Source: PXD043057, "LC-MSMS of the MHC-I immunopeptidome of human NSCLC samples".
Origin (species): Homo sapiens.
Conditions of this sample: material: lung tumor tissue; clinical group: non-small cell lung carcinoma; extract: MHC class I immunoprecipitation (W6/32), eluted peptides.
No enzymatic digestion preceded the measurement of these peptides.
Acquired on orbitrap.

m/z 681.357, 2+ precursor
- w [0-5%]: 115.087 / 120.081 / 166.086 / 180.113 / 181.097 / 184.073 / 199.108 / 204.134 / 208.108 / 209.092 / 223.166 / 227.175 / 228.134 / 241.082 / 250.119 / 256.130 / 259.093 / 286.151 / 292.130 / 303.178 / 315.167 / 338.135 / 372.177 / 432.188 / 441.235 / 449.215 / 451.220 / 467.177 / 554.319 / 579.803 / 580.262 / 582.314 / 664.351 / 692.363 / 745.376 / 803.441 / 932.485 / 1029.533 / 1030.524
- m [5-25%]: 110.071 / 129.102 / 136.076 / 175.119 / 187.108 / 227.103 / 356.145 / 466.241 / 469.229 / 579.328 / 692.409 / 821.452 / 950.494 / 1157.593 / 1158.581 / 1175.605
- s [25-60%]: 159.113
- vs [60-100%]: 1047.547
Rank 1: SVQPEELIYQR [99%]
Theoretical neutral mass: 1360.6987 Da
Cleavages seen: 9 of 10
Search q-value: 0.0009
Neutral mass: 1360.699 Da
Peaks accounted for: {"imm Y": 136.076, "a2": 159.113, "y1": 175.119, "b2": 187.108, "internal PE-CO": 199.108, "internal PE-H2O": 209.092, "internal PE": 227.103, "internal LI": 227.175, "internal VQ": 228.134, "internal EE-H2O": 241.082, "internal EE": 259.093, "y2-NH3": 286.151, "internal YQ": 292.130, "y2": 303.178, "b3": 315.167, "internal PEE-H2O": 338.135, "internal PEE": 356.145, "internal EEL": 372.177, "y3-NH3": 449.215, "y3": 466.241, "internal PEEL": 469.229, "y4": 579.328, "internal PEELI": 582.314, "y5": 692.409, "internal PEELIY": 745.376, "y6-H2O": 803.441, "y6": 821.452, "y7-H2O": 932.485, "y7": 950.494, "y8-H2O": 1029.533, "y8-NH3": 1030.524, "y8": 1047.547, "y9-H2O": 1157.593, "y9-NH3": 1158.581, "y9": 1175.605}